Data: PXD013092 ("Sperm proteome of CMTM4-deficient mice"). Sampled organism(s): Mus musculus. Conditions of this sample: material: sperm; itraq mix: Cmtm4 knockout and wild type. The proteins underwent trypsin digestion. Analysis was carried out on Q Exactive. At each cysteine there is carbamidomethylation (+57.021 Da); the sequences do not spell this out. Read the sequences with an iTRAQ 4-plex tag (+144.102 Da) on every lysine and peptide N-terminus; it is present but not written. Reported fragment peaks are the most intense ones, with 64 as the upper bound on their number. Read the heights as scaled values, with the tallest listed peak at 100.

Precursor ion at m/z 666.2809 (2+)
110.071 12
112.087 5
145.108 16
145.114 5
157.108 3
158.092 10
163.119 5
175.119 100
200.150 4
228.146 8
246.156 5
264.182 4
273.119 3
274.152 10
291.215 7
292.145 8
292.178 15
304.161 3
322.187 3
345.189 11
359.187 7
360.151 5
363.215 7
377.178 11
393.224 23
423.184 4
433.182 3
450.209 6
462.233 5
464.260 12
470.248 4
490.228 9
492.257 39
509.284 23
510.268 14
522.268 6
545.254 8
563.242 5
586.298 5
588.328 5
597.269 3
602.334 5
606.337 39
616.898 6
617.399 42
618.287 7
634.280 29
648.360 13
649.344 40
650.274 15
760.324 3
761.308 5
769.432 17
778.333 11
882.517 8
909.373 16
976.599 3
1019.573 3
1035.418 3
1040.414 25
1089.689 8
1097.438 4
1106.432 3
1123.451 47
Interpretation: M[Oxidation]MMQSGESDR
P(correct): 99%
Not ruled out: none
Modified residues: oxidation on M1 | Precursor mass error: +2.6 ppm | Matched intensity: 37% | Bond coverage: 7 of 9 | Protein match: ADP/ATP translocase 4 (Slc25a31, Q3V132) | Location: 251-260 | Organism: Mus musculus | Residues whose order the peaks leave open: G6-E7, S8-D9
Peak identities: 175.119 = y1, 634.280 = prec-CH4SO++, 1040.414 = y9, 145.108 = whole tag, 909.373 = y8, 650.274 = y6, 778.333 = y7, 377.178 = y3, 158.092 = y1-NH3, 490.228 = b3-CH4SO, 292.145 = b1, 359.187 = b2-CH4SO, 618.287 = b4-CH4SO, 761.308 = y7-NH3, 360.151 = y3-NH3, 112.087 = imm R-NH3, 563.242 = y5, 423.184 = b2, 273.119 = y2-NH3, 760.324 = y7-H2O, 157.108 = y1-H2O